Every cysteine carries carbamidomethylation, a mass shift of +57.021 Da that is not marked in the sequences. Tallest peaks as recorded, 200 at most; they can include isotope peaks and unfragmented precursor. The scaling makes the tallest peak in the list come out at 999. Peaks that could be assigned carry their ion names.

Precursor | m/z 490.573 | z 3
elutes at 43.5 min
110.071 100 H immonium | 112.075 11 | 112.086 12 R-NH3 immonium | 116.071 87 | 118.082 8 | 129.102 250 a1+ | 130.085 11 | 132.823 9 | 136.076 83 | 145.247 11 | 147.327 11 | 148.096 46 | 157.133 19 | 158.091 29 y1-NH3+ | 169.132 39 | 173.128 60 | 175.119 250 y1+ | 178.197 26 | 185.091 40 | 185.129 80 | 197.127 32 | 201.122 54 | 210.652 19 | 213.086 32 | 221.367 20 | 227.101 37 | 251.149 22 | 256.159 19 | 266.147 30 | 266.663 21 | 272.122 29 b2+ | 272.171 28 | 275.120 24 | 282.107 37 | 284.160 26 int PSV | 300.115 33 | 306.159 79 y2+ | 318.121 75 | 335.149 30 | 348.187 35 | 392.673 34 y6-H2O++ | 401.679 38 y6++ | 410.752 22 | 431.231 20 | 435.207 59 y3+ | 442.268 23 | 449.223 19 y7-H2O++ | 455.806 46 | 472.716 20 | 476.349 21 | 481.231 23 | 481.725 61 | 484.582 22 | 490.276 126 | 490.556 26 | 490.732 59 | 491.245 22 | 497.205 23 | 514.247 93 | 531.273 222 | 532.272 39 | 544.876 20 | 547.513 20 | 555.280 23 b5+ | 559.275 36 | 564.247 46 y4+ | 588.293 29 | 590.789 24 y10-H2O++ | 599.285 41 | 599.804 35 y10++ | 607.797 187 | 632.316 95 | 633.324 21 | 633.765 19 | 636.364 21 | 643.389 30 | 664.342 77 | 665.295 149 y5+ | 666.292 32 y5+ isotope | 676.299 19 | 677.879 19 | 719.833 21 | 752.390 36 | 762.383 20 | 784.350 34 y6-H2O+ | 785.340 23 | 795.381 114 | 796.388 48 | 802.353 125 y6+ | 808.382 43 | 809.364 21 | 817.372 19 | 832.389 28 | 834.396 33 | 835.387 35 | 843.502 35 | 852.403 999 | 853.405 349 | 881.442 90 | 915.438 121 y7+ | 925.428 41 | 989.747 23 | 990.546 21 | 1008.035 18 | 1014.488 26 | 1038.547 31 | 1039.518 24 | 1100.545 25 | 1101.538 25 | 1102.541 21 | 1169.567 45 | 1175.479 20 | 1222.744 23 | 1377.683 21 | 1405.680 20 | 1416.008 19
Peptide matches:
#1 (me2)-QDPSVLHTEEMR: 90%
Mods: dimethylation on the N-terminus
Molecular formula: C61H100N18O22S
Calculated mass: 1468.6980 Da
Share of listed intensity explained: 24%
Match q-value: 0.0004
Protein: Hsc70-interacting protein (St13, Q99L47)
Position in protein: 18-29
Precursor neutral mass: 1468.697 Da
Stretches of unproven order: Q1-D2, P3-V5

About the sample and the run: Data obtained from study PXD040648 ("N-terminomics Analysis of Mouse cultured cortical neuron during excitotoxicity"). Sample organism: Mus musculus. The sample: strain: C57BL/6; material: primary cortical neurons (embryonic, 7 days in vitro); medium: neurobasal medium with B27; extract: N-terminal peptide enrichment (TAILS); fraction: fraction 1. Digestion enzyme: trypsin. Fragmentation by HCD; spectra measured on LTQ Orbitrap.